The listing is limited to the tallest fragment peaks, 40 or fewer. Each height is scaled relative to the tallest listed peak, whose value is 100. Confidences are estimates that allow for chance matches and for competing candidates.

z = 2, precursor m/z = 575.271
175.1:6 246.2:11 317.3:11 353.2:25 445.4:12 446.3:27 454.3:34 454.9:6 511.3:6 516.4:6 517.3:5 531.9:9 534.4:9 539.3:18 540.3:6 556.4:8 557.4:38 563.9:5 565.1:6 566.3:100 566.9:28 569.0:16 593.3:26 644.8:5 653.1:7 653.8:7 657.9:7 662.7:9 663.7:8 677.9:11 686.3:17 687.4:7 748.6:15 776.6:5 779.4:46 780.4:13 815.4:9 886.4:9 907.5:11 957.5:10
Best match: ELQWM(+15.99)EAAR
Assignment confidence: near certain
Molecular formula: C49H76N14O16S
Calculated monoisotopic mass: 1148.5284 Da
Share of listed intensity explained: 69%
Backbone bonds with an ion: 7 of 8
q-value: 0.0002
Organism: Equus caballus
Neutral mass: 1148.527 Da
Order not shown by the fragments: E1-L2
Annotation: 175.1 y1 +R | 246.2 y2 +A | 317.3 y3 +A | 446.3 y4 +E | 593.3 y5 +M(+15.99) | 779.4 y6 +W | 907.5 y7 +Q | 454.3 y7²⁺ | 557.4 b4 | 445.4 y7-H2O²⁺ | 353.2 b3-H2O | 539.3 b4-H2O | 686.3 b5-H2O | 815.4 b6-H2O | 886.4 b7-H2O | 957.5 b8-H2O | 566.3 p-H2O²⁺ | 780.4 y6 M+1

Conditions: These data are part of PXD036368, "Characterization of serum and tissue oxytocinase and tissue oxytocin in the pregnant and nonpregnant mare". Origin (species): Equus caballus. Proteins were subjected to digestion with trypsin. The experiment used Orbitrap Fusion as its mass spectrometer. Fragment m/z values are accurate only to about 0.5.